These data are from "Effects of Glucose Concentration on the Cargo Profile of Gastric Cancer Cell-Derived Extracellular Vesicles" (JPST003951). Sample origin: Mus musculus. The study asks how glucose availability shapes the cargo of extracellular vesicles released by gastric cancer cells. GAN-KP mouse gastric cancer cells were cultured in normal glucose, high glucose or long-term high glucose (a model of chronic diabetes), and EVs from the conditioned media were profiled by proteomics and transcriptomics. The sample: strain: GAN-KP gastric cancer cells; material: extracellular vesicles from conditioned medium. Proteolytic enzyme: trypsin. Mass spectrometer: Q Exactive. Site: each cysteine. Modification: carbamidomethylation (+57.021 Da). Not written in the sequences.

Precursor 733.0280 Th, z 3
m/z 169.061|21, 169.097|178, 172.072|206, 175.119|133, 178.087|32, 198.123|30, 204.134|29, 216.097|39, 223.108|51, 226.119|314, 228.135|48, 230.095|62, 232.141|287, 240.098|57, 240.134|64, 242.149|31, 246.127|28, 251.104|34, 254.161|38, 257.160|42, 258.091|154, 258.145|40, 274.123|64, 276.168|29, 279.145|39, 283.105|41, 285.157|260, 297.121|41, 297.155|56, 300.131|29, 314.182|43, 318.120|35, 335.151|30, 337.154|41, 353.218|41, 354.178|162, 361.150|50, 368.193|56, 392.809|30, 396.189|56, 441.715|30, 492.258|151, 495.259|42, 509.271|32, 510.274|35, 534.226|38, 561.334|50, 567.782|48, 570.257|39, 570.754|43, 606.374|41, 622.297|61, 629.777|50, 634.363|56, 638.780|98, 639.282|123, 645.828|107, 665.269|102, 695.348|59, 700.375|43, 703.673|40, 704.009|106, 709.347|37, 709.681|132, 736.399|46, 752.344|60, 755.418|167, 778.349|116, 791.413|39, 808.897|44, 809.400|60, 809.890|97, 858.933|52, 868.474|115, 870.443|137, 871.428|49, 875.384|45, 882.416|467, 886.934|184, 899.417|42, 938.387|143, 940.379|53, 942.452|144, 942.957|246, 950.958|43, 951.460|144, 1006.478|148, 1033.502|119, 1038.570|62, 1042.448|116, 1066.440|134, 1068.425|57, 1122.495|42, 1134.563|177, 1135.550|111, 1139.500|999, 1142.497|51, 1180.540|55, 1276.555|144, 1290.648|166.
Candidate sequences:
* APQQGVLNLHPCPYSSLCR (99%)
Modified residues: only the fixed ones | Explained intensity: 43% | Backbone bonds with an ion: 13 of 18 | From protein: Laminin subunit alpha-5 (Lama5, Q61001) | Location: 1139-1157 | Taxon: Mus musculus | Precursor neutral mass: 2196.062 Da
Annotation:
mz,ion
175.119,y1
335.151,y2
622.297,y5
882.416,y7
441.715,y7^2
1042.448,y8
1139.500,y9
570.257,y9^2
1276.555,y10
638.780,y10^2
752.344,y12^2
808.897,y13^2
886.934,y15^2
950.958,y16^2
709.347,y18^3
169.097,b2
297.155,b3
318.120,y2-NH3
629.777,y10-H2O^2
942.452,y16-NH3^2
1006.478,y17-NH3^2
279.145,b3-H2O
791.413,b8-NH3
285.157,internal-QGV
354.178,internal-PQQ
570.754,y9^2 isotope
639.282,y10^2 isotope
809.400,y13^2 isotope
942.957,y16-NH3^2 isotope